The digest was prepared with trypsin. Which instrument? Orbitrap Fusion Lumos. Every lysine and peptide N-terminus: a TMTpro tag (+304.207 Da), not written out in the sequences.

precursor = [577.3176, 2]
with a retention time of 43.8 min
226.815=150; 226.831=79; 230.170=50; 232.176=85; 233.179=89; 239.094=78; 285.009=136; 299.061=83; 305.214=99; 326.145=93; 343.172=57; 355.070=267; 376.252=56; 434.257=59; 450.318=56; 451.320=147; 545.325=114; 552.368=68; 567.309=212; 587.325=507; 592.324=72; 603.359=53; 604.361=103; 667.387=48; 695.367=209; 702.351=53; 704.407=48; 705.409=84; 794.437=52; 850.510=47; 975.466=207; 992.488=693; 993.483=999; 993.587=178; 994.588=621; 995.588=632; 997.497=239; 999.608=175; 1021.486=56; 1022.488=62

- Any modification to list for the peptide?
  Negative.

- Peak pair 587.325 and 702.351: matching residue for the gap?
  The distance between the peaks is 115.026, which fits the residue mass of aspartate (D), 115.027.

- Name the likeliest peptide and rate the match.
  #1 FDQVGQR (confidence 0.98)

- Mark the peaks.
  - 305.214: intact tag
- 343.172: y3-NH3
- 567.309: b2
- 587.325: y5
- 695.367: b3
- 702.351: y6
- 794.437: b4